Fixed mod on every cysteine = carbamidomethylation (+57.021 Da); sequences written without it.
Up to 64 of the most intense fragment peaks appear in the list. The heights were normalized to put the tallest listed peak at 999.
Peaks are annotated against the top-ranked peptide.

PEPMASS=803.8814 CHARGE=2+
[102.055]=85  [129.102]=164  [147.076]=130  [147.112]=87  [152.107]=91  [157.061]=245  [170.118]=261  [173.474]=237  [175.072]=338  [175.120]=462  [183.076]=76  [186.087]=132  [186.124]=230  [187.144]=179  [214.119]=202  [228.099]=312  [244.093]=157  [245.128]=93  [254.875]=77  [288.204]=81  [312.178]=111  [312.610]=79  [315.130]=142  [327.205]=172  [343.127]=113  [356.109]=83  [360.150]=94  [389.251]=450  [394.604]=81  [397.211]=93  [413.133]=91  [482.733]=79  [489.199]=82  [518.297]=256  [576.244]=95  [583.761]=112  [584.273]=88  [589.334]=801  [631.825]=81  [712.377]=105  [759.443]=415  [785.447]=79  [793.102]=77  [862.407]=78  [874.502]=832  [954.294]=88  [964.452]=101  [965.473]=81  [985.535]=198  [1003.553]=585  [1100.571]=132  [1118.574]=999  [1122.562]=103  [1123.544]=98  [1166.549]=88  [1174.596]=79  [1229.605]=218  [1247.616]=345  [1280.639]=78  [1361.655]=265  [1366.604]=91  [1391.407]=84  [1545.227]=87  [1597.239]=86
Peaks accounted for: y1 +R (175.120) | y2 +I (288.204) | y3 +T (389.251) | y4 +E (518.297) | y5 +A (589.334) | y7 +AK(hib) (874.502) | y8 +E (1003.553) | y9 +D (1118.574) | y10 +E (1247.616) | y11 +N (1361.655) | b2 +SS (175.072) | b4 +AN (360.150) | b5 +E (489.199) | y6-H2O (785.447) | y8-H2O (985.535) | y9-H2O (1100.571) | y10-H2O (1229.605) | b2-H2O (157.061) | b3-H2O (228.099) | b4-NH3 (343.127) | a2 (147.076) | internal-AN (186.087) | internal-NE (244.093) | internal-ANE (315.130) | imm(E) (102.055)
Top hit: SSANEDEAK(hib)AETIR
Certainty: 90%
Modifications: hydroxyisobutyrylation on K9
Calculated mass: 1605.7482 Da
Mass error: +0.0 ppm
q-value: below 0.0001
Protein match: Synapsin-2 (Syn2, Q64332)
Protein positions: 561-574
Protein's organism: Mus musculus
Neutral mass: 1605.748 Da

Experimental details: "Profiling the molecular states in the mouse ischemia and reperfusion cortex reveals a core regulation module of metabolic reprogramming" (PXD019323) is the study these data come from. Organism of origin: Mus musculus. Digestion of the proteins employed trypsin. How were the spectra acquired? On Q Exactive Plus, using HCD.